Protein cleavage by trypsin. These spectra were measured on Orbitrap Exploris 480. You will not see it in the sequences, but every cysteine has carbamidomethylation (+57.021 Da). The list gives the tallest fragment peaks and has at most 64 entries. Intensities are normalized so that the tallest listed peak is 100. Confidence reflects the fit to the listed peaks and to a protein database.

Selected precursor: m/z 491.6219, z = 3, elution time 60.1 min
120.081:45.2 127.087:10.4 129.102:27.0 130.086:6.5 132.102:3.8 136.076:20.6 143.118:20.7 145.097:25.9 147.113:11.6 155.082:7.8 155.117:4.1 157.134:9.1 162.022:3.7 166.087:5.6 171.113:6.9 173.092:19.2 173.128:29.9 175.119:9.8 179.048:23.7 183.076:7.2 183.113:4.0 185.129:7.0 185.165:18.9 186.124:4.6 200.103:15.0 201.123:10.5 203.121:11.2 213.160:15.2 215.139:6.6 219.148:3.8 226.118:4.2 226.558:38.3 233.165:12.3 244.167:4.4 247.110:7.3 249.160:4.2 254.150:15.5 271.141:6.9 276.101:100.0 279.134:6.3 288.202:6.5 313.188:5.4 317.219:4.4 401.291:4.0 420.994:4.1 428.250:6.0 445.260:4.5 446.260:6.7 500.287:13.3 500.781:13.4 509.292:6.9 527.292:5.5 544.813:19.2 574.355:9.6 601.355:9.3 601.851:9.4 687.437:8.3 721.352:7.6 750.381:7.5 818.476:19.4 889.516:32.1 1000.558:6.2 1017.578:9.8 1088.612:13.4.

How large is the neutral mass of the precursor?
1471.844 Da [(m/z − 1.00728) × 3].

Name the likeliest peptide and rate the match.
ATVLAQAMIKEGLK
Posterior probability: 99%

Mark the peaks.
129.102 y1-H2O, 130.086 y1-NH3, 145.097 a2, 147.113 y1, 155.082 b2-H2O, 173.092 b2, 244.167 a3, 254.150 b3-H2O, 271.141 AQA internal, 313.188 LAQ internal, 317.219 y3, 428.250 y4-H2O, 445.260 y8++, 446.260 y4, 500.287 y9-H2O++, 500.781 y9-NH3++, 509.292 y9++, 544.813 y10++, 574.355 y5, 601.355 y11++, 601.851 y11++ 13C, 687.437 y6, 818.476 y7, 889.516 y8, 1000.558 y9-NH3, 1017.578 y9, 1088.612 y10

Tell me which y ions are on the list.
y1, y3, y4, y5, y6, y7, y8, y9, y10 and y11.